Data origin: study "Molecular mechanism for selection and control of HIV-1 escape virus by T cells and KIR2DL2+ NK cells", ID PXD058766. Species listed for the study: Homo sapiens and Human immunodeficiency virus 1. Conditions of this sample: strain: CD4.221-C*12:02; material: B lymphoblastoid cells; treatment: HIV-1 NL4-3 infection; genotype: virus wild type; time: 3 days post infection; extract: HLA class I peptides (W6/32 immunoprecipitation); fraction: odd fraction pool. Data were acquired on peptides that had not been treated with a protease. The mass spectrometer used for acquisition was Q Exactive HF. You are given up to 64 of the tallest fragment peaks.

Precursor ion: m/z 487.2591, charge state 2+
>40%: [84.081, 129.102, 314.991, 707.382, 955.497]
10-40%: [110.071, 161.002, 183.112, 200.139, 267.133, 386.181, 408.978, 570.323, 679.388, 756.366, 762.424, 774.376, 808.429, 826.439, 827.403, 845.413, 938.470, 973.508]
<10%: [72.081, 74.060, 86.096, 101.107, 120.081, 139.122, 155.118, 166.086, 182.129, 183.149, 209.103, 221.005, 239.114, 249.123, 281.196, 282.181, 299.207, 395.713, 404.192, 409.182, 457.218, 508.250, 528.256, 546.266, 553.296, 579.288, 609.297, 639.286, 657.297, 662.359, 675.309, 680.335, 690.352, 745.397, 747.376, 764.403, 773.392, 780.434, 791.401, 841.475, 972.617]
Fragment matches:
- 166.086: y1 +F
- 267.133: y2 +T
- 404.192: y3 +H
- 546.266: y5 +AA
- 675.309: y6 +E
- 774.376: y7 +V
- 845.413: y8 +A
- 200.139: b2 +KA
- 299.207: b3 +V
- 570.323: b6 +EAA
- 707.382: b7 +H
- 808.429: b8 +T
- 249.123: y2-H2O
- 386.181: y3-H2O
- 457.218: y4-H2O
- 528.256: y5-H2O
- 657.297: y6-H2O
- 756.366: y7-H2O
- 827.403: y8-H2O
- 182.129: b2-H2O
- 183.112: b2-NH3
- 281.196: b3-H2O
- 282.181: b3-NH3
- 553.296: b6-NH3
- 690.352: b7-NH3
- 791.401: b8-NH3
- 395.713: b8-H2O(2+)
- 101.107: a1
- 679.388: a7
- 780.434: a8
- 973.508: precursor
- 209.103: AH internal
- 239.114: HT internal
- 409.182: EAAH internal
- 72.081: immonium V
- 74.060: immonium T
- 84.081: immonium K-NH3
- 110.071: immonium H
- 120.081: immonium F
Plausible peptides:
* KAVEAAHTF: 99%
PTMs: none | Calculated monoisotopic mass: 972.5029 Da | Precursor mass error: +0.8 ppm | Backbone bonds with an ion: 7 of 8 | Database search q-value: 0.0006 | Protein match: Prolyl 3-hydroxylase 2 (P3H2, Q8IVL5) | Organism: Homo sapiens | Residues the ladder does not order: none